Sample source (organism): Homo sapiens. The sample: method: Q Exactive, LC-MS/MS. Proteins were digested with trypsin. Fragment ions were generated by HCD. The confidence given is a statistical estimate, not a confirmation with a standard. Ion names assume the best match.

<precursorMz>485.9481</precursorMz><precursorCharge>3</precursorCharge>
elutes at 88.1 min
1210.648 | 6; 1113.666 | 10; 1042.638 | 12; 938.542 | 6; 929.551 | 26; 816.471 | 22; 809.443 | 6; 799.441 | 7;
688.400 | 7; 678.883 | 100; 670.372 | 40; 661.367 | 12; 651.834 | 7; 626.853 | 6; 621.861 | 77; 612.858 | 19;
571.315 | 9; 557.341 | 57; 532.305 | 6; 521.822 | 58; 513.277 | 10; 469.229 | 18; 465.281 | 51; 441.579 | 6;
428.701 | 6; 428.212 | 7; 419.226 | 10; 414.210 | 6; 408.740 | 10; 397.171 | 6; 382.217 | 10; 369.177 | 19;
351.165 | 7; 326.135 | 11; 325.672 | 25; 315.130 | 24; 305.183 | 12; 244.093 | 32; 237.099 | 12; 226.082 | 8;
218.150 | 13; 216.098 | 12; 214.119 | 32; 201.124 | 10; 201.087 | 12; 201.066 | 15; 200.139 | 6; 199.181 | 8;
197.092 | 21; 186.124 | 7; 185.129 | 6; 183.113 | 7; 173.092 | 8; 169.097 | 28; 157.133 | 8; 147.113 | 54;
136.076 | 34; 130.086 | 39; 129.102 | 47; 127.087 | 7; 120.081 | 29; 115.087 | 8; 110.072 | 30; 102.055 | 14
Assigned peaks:
* 147.113 = y1
* 218.150 = y2
* 305.183 = y3
* 419.226 = y4
* 532.305 = y5
* 816.471 = y7
* 408.740 = y7(2+)
* 929.551 = y8
* 465.281 = y8(2+)
* 1042.638 = y9
* 521.822 = y9(2+)
* 1113.666 = y10
* 557.341 = y10(2+)
* 621.861 = y11(2+)
* 678.883 = y12(2+)
* 214.119 = b2
* 129.102 = y1-18
* 130.086 = y1-17
* 200.139 = y2-18
* 201.124 = y2-17
* 799.441 = y7-17
* 612.858 = y11-18(2+)
* 670.372 = y12-17(2+)
* 197.092 = b2-17
* 326.135 = b3-17
* 397.171 = b4-17
* 186.124 = a2
* 157.133 = int(AL-28)
* 173.092 = int(EA-28)
* 185.129 = int(AL)
* 201.087 = int(EA)
* 216.098 = int(NE-28)
* 226.082 = int(NE-18)
* 244.093 = int(NE)
* 315.130 = int(NEA)
* 428.212 = int(NEAL)
* 102.055 = imm(E)
Best match: VNEALLQRINSAK
Estimated probability: 0.99
Other contenders: none found
Modifications: none
Intensity explained: 72%
Cleavages seen: 11 of 12
From protein: Aromatic-L-amino-acid decarboxylase (DDC, P20711)
Position in protein: 419-431